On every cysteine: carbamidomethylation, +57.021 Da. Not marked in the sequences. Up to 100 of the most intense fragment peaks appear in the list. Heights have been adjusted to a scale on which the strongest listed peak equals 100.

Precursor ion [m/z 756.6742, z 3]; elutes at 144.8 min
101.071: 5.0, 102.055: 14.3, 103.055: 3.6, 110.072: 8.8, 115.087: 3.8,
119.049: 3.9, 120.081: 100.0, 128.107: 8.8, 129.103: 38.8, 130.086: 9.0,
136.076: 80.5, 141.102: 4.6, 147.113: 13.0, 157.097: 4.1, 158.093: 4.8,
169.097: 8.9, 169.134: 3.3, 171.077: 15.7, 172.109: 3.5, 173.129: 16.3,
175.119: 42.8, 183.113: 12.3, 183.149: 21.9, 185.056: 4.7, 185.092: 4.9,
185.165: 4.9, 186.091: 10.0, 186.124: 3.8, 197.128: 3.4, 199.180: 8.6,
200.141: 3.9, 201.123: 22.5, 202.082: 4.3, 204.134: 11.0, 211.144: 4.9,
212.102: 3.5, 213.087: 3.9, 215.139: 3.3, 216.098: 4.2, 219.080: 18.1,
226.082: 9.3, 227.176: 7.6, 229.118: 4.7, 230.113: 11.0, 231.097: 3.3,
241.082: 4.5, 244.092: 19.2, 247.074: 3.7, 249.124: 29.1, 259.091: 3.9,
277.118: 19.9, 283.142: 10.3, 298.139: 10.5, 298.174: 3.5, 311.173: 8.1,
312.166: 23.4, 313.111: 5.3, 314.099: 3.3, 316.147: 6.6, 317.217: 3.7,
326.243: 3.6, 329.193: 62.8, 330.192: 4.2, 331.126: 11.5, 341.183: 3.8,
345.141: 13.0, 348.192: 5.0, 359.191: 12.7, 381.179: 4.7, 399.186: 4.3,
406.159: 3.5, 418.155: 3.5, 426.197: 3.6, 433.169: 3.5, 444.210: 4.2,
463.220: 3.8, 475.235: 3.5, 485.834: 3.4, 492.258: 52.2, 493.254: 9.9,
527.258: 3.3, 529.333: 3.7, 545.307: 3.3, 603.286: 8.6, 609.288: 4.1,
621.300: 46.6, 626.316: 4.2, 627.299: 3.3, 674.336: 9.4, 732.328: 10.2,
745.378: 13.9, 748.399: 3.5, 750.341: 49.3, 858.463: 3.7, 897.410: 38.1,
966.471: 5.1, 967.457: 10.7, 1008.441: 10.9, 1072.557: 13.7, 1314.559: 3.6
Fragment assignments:
- 175.119: y1 +R
- 329.193: y3 +PG
- 492.258: y4 +Y
- 621.300: y5 +E
- 750.341: y6 +E
- 897.410: y7 +F
- 1314.559: y11
- 201.123: b2 +VT
- 444.210: b4 +QD
- 158.093: y1-NH3
- 312.166: y3-NH3
- 475.235: y4-NH3
- 603.286: y5-H2O
- 732.328: y6-H2O
- 1008.441: y8-H2O
- 183.113: b2-H2O
- 311.173: b3-H2O
- 426.197: b4-H2O
- 626.316: b6-H2O
- 627.299: b6-NH3
- 173.129: a2
- 202.082: internal-SN
- 212.102: internal-TQ-H2O
- 216.098: internal-QD-CO
- 230.113: internal-TQ
- 231.097: internal-EE-CO
- 241.082: internal-EE-H2O
- 244.092: internal-QD
- 249.124: internal-EF-CO
- 259.091: internal-EE
- 277.118: internal-EF
- 331.126: internal-QDS
- 345.141: internal-TQD
- 348.192: internal-SLF
- 406.159: internal-EFE
- 418.155: internal-SSNE
- 463.220: internal-DSLF
- 101.071: imm. Q
- 102.055: imm. E
- 120.081: imm. F
- 136.076: imm. Y
Proposed peptides:
  VTQDSLFYSSNEFEEYPGR | almost certain, 99%
Elemental formula: C101H142N24O36; Theoretical neutral mass: 2267.0019 Da; Explained intensity: 64%; Cleavages seen: 9 of 18; Protein: Prolyl endopeptidase FAP (FAP, Q12884); Species: Homo sapiens

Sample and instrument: Origin (species): Homo sapiens. Recorded for this sample: material: primary fibroblasts; treatment: untreated control; extract: cytoplasmic fraction; method: LC-MS/MS data-dependent, Q Exactive, label-free. Proteolysis was carried out with trypsin. Precursor fragmentation: HCD.